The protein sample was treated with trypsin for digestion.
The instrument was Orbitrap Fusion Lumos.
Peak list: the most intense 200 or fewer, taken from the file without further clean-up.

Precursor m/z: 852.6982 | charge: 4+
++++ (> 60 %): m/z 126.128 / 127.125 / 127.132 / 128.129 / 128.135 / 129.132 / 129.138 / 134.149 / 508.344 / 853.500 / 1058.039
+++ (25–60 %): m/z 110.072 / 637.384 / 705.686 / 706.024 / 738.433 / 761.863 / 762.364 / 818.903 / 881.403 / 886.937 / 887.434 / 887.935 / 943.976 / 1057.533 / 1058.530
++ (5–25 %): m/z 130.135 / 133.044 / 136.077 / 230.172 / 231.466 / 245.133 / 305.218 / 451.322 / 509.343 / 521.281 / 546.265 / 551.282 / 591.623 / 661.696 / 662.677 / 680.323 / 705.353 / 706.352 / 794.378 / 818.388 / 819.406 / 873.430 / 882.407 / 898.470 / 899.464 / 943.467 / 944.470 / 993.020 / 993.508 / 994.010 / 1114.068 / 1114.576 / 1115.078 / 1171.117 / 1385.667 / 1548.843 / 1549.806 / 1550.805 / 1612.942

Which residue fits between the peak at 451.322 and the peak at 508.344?
Spacing 57.022 -> glycine (G), residue mass 57.021.

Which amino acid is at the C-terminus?
Lysine, K.

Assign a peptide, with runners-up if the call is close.
[+304.2071]-MDENSPLMYHIHLVELLAVC[+57.0215]TEGK[+304.2071] [almost certain, 99%]

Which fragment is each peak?
451.32 y1; 508.34 y2; 637.38 y3; 738.43 y4; 898.47 y5; 551.28 b2; 680.32 b3; 794.38 b4; 881.40 b5; 1385.67 b9; 761.86 b10^2; 818.39 b11^2; 886.94 b12^2; 591.62 b12^3; 943.47 b13^2; 993.02 b14^2; 1057.53 b15^2; 705.35 b15^3; 1114.07 b16^2; 245.13 LM internal; 110.07 imm H; 133.04 imm C(cam); 136.08 imm Y; 305.22 whole tag; 126.13 reporter; 127.13 reporter; 127.13 reporter; 128.13 reporter; 128.14 reporter; 129.13 reporter; 129.14 reporter; 130.14 reporter; 134.15 reporter; 509.34 y2 isotope; 762.36 b10^2 isotope; 882.41 b5 isotope; 887.43 b12^2 isotope; 887.94 b12^2 2nd isotope; 943.98 b13^2 isotope; 944.47 b13^2 2nd isotope; 1058.04 b15^2 isotope; 1114.58 b16^2 isotope; 1115.08 b16^2 2nd isotope

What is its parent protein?
Inositol 1,4,5-trisphosphate-gated calcium channel ITPR1 (Itpr1, P11881), residues 1365 to 1388.